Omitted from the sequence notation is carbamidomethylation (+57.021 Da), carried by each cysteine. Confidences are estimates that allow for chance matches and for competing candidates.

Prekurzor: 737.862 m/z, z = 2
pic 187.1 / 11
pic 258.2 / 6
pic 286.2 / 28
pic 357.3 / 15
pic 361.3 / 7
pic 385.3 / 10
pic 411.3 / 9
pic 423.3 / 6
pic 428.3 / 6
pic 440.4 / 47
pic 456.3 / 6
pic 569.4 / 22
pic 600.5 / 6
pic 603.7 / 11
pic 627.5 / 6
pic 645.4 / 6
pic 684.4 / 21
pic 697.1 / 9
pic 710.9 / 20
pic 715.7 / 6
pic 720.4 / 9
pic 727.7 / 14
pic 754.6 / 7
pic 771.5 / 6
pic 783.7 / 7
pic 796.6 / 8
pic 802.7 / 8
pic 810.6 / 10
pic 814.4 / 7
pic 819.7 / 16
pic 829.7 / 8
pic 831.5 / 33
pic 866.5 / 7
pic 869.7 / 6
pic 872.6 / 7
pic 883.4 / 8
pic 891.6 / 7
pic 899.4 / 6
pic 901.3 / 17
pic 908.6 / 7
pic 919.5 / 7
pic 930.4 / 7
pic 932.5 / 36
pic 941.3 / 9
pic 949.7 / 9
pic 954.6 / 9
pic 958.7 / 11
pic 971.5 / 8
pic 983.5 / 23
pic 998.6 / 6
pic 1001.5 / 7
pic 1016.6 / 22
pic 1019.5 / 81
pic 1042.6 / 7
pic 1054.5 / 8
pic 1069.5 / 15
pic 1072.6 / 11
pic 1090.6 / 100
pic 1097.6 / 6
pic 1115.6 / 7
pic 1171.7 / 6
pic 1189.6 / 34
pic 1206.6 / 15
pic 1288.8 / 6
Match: GEVVASTFDEPPAR (prob. 0.99)
Modifications: none; Formula: C64H99N17O23; Intensity explained: 56%; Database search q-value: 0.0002; Observed mass: 1473.709 Da
Annotation:
187.1  b2
258.2  a3
286.2  b3
357.3  a4
385.3  b4
423.3  y4-NH3
428.3  a5
440.4  y4
456.3  b5
569.4  y5
684.4  y6
814.4  y7-NH3
831.5  y7
932.5  y8
1001.5  y9-H2O
1019.5  y9
1072.6  y10-H2O
1090.6  y10
1115.6  b11-NH3
1171.7  y11-H2O
1189.6  y11
1288.8  y12

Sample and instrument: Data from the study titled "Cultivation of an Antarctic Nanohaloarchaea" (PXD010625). The sample: run type: fraction series; organism: Candidatus Nanohaloarchaeum antarcticus with Halorubrum lacusprofundi (enrichment co-culture); material: cells (whole cell protein extract); extract: SDS-PAGE gel slice, in-gel trypsin digest; fraction: gel slice 52-95 kDa. The digest was prepared with trypsin. What were the spectra measured on? Orbitrap Fusion Lumos. Fragment m/z values are accurate only to about 0.5.